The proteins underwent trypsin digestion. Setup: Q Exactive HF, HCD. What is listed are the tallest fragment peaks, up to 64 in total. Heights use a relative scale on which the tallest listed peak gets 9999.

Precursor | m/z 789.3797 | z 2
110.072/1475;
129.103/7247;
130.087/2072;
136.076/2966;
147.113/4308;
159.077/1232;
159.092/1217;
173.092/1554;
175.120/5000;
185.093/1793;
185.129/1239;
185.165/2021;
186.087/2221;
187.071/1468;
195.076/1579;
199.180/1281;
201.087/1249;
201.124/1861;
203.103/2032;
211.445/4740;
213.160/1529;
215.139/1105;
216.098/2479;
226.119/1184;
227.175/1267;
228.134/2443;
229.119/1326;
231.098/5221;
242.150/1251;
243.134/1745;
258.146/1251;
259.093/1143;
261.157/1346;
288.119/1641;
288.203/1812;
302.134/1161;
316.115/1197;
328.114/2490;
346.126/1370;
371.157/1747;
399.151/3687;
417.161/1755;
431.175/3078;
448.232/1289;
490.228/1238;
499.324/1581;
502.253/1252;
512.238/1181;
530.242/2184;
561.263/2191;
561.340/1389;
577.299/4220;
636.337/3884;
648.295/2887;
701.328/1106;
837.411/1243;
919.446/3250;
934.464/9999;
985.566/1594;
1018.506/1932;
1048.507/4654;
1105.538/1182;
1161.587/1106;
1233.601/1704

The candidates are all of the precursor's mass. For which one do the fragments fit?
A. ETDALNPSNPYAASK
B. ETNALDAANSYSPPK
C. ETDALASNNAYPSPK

ETDALNPSNPYAASK, choice A.

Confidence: 0.99
Peak identities: y(9) 934.464, y(1)-H2O 129.103, b(2) 231.098, y(10) 1048.507, y(1) 147.113, y(6) 636.337, b(4)-H2O 399.151, immonium Y 136.076, b(3)-H2O 328.114, b(5) 530.242, y(1)-NH3 130.087, a(2) 203.103, b(4) 417.161, int TDA 288.119, b(3) 346.126, a(5) 502.253, y(8) 837.411, int PYAAS 490.228, b(5)-H2O 512.238, y(11) 1161.587